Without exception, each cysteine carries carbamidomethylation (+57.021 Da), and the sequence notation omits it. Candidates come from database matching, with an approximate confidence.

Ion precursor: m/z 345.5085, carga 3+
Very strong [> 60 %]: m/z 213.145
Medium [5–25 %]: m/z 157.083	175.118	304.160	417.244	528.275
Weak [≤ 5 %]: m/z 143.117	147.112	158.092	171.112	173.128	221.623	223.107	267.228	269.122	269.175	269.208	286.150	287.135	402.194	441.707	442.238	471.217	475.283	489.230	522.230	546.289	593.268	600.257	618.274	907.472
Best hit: KASDSELER (99%)
Mods: none
Precursor mass error: -0.3 ppm
Explained intensity: 32%
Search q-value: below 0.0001
Protein: Plectin (PLEC, Q15149)
Peak annotations: y1-NH3 at 158.092 | y1 at 175.118 | y2-H2O at 286.150 | y2-NH3 at 287.135 | y2 at 304.160 | b4 at 402.194 | y3 at 417.244 | b5-H2O at 471.217 | b5 at 489.230 | y4-H2O at 528.275 | y4 at 546.289 | b6-H2O at 600.257 | b6 at 618.274

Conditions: Organism(s): Homo sapiens. Sample conditions: material: kidney glomeruli (laser-microdissected, FFPE biopsy); clinical group: membranous nephropathy. Proteins were subjected to digestion with trypsin. Which instrument? Q Exactive.